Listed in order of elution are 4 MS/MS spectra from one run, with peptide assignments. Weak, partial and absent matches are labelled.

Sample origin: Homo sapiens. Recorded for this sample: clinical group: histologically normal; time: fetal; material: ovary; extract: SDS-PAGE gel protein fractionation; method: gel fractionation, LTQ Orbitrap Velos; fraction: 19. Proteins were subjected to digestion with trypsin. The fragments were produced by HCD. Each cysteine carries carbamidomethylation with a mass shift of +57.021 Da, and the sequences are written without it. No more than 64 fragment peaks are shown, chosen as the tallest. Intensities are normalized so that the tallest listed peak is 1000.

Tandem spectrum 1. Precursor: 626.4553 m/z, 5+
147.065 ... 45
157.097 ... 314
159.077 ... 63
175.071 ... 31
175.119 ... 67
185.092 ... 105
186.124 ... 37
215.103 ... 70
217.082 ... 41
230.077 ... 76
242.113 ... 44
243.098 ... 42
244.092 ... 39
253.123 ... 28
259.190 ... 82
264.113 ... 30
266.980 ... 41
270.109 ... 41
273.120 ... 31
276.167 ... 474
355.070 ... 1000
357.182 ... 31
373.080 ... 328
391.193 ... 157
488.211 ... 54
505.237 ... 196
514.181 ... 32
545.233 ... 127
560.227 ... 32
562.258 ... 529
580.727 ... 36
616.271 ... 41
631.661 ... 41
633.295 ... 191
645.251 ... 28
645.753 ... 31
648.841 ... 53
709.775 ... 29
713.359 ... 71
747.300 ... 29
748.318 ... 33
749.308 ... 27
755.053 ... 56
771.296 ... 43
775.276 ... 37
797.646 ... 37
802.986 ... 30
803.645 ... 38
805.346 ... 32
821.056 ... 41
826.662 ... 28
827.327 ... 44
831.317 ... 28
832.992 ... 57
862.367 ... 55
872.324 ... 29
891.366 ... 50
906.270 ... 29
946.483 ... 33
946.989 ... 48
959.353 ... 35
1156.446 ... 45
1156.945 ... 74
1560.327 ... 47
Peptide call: SPGDEDDKDCKEEENKSSSEGGDAGNDTR [0.90]
Matched intensity: 49%; Protein match: Hepatoma-derived growth factor-related protein 3 (HDGFL3, Q9Y3E1); Position in protein: 162-190; Observed mass: 3127.240 Da
Identified fragments: a2 157.10, SS internal 175.07, y1 175.12, b2 185.09, SE internal 217.08, ND internal 230.08, b3 242.11, EN internal 244.09, y4^2+ 253.12, PGD internal 270.11, y5-17^2+ 273.12, y2 276.17, y3 391.19, y4-17 488.21, y4 505.24, PGDED internal 514.18, y5-17 545.23, y5 562.26, y6-17 616.27, y6 633.30, y7 748.32, y8 805.35, y9 862.37, b9 959.35

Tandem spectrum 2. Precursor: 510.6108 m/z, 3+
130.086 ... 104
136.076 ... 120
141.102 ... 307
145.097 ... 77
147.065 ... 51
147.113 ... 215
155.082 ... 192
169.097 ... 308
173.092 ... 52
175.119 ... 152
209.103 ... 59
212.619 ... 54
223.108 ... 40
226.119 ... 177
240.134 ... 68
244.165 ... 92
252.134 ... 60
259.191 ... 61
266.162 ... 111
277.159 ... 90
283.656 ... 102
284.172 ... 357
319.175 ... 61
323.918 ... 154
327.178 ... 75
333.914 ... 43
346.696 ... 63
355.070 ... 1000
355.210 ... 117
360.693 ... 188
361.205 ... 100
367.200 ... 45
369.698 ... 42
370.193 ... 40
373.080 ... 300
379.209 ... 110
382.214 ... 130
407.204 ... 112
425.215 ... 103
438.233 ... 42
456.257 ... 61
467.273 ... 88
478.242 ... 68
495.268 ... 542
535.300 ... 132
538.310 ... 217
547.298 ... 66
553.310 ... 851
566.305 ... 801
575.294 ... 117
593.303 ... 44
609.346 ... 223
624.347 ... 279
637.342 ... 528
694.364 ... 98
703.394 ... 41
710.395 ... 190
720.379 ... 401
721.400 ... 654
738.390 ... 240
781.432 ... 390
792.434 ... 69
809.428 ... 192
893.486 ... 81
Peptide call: [+42.0106]-RGAPAAATAPAPTAHK [0.99]
Matched intensity: 77%; Protein match: Histone H1.10 (H1-10, Q92522); Position in protein: 128-143; Observed mass: 1528.811 Da
Identified fragments: y1-17 130.09, AP-28 internal 141.10, AT-28 internal 145.10, y1 147.11, AT-18 internal 155.08, AP internal 169.10, AT internal 173.09, AH internal 209.10, b4^2+ 212.62, GAP internal 226.12, APA internal 240.13, y2-18 266.16, y5^2+ 277.16, b6^2+ 283.66, y2 284.17, b7^2+ 319.18, b3 327.18, y3 355.21, b8-18^2+ 360.69, y7^2+ 361.21, PAPT internal 367.20, b8^2+ 369.70, b4-17 407.20, PAPTA internal 438.23, y4 456.26, a5 467.27, b5-17 478.24, b5 495.27, y5-18 535.30, a6 538.31, y5 553.31, b6 566.31, PAPTAH internal 575.29, a7 609.35, y6 624.35, b7 637.34, y7-18 703.39, a8 710.40, b8-18 720.38, y7 721.40, b8 738.39, a9 781.43, y8 792.43, b9 809.43, y9 893.49

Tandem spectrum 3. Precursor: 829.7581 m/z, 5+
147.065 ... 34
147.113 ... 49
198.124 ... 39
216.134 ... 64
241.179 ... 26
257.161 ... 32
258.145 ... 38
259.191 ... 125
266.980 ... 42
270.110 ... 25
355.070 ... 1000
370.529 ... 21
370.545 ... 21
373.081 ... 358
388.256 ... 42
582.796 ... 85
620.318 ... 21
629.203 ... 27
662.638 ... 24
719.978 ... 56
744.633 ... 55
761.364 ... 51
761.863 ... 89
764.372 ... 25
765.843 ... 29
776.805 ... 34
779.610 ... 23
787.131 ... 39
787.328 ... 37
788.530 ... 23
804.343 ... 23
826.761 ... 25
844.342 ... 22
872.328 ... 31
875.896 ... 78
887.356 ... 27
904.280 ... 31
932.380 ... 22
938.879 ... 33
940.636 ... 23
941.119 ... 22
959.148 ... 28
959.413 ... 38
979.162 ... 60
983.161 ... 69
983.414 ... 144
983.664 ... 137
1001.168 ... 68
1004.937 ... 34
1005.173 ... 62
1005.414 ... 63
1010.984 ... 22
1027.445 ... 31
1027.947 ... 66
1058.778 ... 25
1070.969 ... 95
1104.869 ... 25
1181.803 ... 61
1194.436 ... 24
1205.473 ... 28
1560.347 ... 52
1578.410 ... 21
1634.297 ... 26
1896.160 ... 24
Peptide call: KSPGDEDDKDCKEEENKSSSEGGDAGNDTRN[+0.9840]TTSDLQK [0.75]; or KSPGDEDDKDCKEEENKSSSEGGDAGN[+0.9840]DTRNTTSDLQK [0.10]
Positional isomers that this scan does not fully resolve.
Protein match: Hepatoma-derived growth factor-related protein 3 (HDGFL3, Q9Y3E1); Position in protein: 161-198; Observed mass: 4143.754 Da
Identified fragments (top candidate): y1 147.11, b2-18 198.12, b2 216.13, y2-18 257.16, y2-17 258.15, y3 388.26, y10^2+ 582.80, y14^2+ 761.36, y14^2+ iso1 761.86, y17^2+ 875.90, b16^2+ 938.88, y20^2+ 1027.45, y20^2+ iso1 1027.95, y21^2+ 1070.97

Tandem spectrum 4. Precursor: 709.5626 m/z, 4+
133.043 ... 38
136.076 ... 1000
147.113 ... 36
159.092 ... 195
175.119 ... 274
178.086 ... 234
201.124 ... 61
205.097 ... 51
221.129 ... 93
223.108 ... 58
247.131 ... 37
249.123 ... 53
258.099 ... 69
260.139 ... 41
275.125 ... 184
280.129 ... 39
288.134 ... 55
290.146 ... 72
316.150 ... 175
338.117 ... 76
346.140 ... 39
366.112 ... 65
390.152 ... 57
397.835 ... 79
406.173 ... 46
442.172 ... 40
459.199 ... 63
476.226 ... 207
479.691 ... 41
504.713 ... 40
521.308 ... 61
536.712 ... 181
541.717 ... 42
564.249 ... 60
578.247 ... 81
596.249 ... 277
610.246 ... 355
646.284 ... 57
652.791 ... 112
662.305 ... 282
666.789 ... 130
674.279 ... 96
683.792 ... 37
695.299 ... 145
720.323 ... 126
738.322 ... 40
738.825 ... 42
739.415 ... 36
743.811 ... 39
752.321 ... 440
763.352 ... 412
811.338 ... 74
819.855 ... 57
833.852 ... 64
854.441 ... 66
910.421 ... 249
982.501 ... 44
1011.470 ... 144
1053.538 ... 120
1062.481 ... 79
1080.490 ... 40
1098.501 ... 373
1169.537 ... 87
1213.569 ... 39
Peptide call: HHDFHHM[+15.9949]NFIGNYASTFTWWDR [0.99]
Matched intensity: 70%; Protein match: Methylsterol monooxygenase 1 (MSMO1, Q15800); Position in protein: 249-270; Observed mass: 2834.221 Da
Identified fragments: imm. Y 136.08, imm. W 159.09, y1 175.12, TF-28 internal 221.13, a2 247.13, TF internal 249.12, TW-28 internal 260.14, b2 275.13, TW internal 288.13, y2 290.15, b3 390.15, b6^2+ 406.17, y3-17 459.20, y3 476.23, b7^2+ 479.69, b8^2+ 536.71, b9^2+ 610.25, a5 646.28, y4 662.31, b10^2+ 666.79, b5 674.28, b11^2+ 695.30, b12-17^2+ 743.81, b12^2+ 752.32, y5 763.35, b6 811.34, b13^2+ 833.85, y6 910.42, y7 1011.47, y8-18 1080.49, y8 1098.50, y9 1169.54